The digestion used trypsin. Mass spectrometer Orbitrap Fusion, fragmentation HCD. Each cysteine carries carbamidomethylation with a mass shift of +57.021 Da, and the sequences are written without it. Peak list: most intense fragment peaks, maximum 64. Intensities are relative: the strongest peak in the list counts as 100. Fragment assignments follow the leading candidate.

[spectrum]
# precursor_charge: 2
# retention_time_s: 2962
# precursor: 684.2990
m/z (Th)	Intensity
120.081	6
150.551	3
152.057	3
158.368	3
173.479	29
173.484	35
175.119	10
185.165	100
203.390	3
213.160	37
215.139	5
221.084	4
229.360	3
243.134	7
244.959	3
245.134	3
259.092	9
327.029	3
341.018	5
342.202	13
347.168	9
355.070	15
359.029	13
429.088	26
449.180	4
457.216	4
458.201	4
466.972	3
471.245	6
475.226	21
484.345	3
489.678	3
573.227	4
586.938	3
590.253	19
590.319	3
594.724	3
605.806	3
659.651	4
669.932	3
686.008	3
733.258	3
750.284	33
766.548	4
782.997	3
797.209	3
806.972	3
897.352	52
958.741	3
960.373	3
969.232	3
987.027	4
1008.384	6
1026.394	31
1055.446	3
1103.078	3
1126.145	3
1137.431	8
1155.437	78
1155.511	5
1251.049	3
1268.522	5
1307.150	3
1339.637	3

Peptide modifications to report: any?
No modification to report.

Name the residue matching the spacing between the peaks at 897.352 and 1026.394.
Gap of 129.042 observed, consistent with residue mass 129.043 for glutamate (E).

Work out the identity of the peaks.
* 175.119 = y1 +R
* 347.168 = y3 +GD
* 475.226 = y4 +Q
* 590.253 = y5 +D
* 750.284 = y6 +C
* 897.352 = y7 +F
* 449.180 = y7++
* 1026.394 = y8 +E
* 1155.437 = y9 +E
* 1268.522 = y10 +I
* 213.160 = b2 +VI
* 342.202 = b3 +E
* 471.245 = b4 +E
* 457.216 = y4-H2O
* 458.201 = y4-NH3
* 573.227 = y5-NH3
* 733.258 = y6-NH3
* 1008.384 = y8-H2O
* 1137.431 = y9-H2O
* 185.165 = a2
* 215.139 = int. IE-CO
* 243.134 = int. IE
* 259.092 = int. EE
* 120.081 = immonium F

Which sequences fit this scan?
VIEEFCDQGDR (99%)

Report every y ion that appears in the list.
y1, y3, y4, y5, y6, y7, y8, y9 and y10.

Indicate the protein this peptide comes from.
Phosphodiesterase (CHLRE_13g603000v5, A0A2K3D180), residues 343 to 353.

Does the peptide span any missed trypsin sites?
Missed cleavages: none.

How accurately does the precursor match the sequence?
The m/z should be 684.2984 in theory, so the error is +0.8 ppm.